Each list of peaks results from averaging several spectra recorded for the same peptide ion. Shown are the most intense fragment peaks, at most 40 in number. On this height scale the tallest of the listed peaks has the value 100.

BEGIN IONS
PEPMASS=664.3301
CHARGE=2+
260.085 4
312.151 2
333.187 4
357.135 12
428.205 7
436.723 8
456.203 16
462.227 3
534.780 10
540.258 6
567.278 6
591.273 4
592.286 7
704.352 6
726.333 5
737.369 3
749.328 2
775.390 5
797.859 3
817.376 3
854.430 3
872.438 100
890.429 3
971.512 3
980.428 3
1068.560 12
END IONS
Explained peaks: b3 = 260.085; DPV internal = 312.151; y2 = 333.187; b4 = 357.135; y7-NH3++ = 428.205; y7++ = 436.723; b5 = 456.203; y3 = 462.227; y9++ = 534.780; PAIEE internal = 540.258; y4 = 591.273; y10++ = 592.286; y5 = 704.352; PAIEEW internal = 726.333; b8 = 737.369; y6 = 775.390; y7-H2O = 854.430; y7 = 872.438; y8 = 971.512; y9 = 1068.560
Peptide candidates:
1. SGDPVPAIEEWK - 99%
Mods: none
Intensity explained: 92%
Bonds covered: 9 of 11
Order taken from the database: S1-G2, W11-K12

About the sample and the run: Organism of origin: Zea mays. MS2 fragmentation method: CID.